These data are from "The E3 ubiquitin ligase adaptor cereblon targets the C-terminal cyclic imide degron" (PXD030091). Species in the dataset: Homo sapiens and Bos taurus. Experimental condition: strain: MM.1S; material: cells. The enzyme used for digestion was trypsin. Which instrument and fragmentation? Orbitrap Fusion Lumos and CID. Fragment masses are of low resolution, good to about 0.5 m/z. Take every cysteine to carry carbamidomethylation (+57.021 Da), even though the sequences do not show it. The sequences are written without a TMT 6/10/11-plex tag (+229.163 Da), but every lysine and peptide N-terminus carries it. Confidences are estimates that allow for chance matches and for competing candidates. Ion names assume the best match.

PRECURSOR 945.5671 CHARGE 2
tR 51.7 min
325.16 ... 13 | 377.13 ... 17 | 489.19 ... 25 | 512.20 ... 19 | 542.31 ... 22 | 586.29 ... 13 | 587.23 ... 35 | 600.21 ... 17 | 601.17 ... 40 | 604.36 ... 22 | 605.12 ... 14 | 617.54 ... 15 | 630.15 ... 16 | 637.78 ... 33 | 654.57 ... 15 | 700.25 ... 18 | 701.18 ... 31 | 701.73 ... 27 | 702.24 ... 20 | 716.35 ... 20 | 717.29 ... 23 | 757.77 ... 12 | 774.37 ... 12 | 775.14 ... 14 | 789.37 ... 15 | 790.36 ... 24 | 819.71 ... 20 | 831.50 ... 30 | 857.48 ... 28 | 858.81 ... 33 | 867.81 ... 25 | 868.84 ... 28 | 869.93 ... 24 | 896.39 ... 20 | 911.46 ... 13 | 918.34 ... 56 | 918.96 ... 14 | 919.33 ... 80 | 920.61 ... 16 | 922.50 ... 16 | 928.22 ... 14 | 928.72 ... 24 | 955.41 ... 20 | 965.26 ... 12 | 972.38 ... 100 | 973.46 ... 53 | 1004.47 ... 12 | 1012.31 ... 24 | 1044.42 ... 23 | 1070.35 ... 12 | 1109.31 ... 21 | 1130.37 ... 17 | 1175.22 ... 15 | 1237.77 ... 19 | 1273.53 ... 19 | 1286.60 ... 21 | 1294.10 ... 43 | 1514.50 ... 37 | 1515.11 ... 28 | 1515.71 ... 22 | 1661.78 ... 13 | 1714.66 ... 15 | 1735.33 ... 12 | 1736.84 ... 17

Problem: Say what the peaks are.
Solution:
m/z 489.19: y2+ +IK
m/z 972.38: y7+
m/z 587.23: b1+ +K
m/z 716.35: b2+ +E
m/z 918.34: b4+ +SD
m/z 1273.53: b8+
m/z 637.78: b8++
m/z 701.18: b9++ +Q
m/z 1514.50: b10+ +I
m/z 757.77: b10++
m/z 600.21: y3-NH3+
m/z 955.41: y7-NH3+
m/z 973.46: y7+ M+1

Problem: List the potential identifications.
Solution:
- KESDLNGAQIK (85%)
- anything else (15%)

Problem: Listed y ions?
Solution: y2 and y7.

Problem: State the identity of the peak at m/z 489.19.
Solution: The identity of the m/z 489.19 peak is y2+: the last 2 residues (IK), charge 1+.

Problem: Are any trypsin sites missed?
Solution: 1 (after K1).